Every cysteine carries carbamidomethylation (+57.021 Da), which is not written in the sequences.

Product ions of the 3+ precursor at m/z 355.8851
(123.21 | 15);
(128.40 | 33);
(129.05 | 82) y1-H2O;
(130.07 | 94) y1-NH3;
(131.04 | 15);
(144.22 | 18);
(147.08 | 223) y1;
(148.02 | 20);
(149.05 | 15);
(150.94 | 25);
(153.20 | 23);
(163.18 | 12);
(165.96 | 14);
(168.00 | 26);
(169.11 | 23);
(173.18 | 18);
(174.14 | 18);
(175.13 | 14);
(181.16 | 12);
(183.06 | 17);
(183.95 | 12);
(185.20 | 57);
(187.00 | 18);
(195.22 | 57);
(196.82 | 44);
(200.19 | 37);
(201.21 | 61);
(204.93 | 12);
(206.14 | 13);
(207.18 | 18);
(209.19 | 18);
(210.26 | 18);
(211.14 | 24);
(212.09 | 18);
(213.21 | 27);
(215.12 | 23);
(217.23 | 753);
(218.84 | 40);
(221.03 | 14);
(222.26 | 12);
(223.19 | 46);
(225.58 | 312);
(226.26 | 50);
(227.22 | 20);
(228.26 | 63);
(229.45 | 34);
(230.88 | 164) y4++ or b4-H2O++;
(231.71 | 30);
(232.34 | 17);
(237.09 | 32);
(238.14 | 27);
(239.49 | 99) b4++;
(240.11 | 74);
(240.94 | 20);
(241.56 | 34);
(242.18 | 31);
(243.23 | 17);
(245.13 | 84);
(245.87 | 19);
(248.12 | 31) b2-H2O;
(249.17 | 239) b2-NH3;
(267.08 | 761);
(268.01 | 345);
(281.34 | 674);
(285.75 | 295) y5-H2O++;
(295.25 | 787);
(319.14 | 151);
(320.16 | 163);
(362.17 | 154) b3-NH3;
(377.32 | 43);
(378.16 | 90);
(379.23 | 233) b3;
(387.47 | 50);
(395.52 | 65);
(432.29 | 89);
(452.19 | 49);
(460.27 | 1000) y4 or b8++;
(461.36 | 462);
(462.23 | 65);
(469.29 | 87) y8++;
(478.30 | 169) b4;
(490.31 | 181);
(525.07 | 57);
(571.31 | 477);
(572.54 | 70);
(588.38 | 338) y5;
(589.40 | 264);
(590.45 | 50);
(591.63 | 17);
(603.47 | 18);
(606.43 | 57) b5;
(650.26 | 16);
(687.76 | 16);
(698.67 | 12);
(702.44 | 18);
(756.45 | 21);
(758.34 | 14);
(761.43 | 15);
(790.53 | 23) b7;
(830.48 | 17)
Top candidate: KHLVQLAEK
Estimated probability: 99%
Competing matches: none
Modifications: none
Formula: C48H84N14O13
Precursor mass error: -0.7 ppm
Share of listed intensity explained: 30%
Backbone bonds with an ion: 6 of 8
Protein: Putative aminopeptidase YhfE (yhfE, O07603)
Residues: 272-280
Measured neutral mass: 1064.633 Da

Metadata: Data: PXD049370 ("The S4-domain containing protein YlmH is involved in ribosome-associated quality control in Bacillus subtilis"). The material is from Bacillus subtilis subsp. subtilis str. 168. The sample: strain: 168; material: cells; medium: LB; extract: anti-FLAG affinity pull-down, in-gel tryptic digest. The enzyme used for digestion was trypsin. MS used: Q Exactive Plus. Expect fragment mass errors of up to 0.5 m/z.